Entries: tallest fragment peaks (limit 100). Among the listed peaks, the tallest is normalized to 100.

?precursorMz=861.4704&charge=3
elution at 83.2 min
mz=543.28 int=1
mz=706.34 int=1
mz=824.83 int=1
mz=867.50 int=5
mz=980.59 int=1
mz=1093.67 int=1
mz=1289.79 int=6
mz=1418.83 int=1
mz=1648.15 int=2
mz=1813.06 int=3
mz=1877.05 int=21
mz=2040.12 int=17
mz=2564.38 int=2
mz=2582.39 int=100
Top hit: GTLDGVYPTLM[Oxidation]EPVLLPKEAPRVA - highly likely
Mods: oxidation on M11
Formula: C117H192N28O35S
Bonds covered: 7 of 23
From protein: Nuclear receptor corepressor 2 (NCOR2, Q9Y618)
Location: 1920-1943
Organism: Homo sapiens
Measured neutral mass: 2581.389 Da
What each peak is:
b6	543.28
b7	706.34
y8	867.50
y9	980.59
y10	1093.67
y12	1289.79
y13	1418.83
y17-CH4SO	1813.06
y17	1877.05
y18	2040.12
parent	2582.39

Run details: In terms of species, the sample is from Homo sapiens. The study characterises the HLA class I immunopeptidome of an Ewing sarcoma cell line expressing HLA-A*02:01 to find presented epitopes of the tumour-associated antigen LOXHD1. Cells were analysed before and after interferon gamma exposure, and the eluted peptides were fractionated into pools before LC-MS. Sample conditions: run type: fraction series; strain: SK-N-MC expressing HLA-A*02:01; material: cells; health: Ewing sarcoma; treatment: untreated; extract: HLA class I peptides (bb7.2 immunoprecipitation); fraction: 9. No protease was added before measurement. Spectra were acquired on Orbitrap Fusion.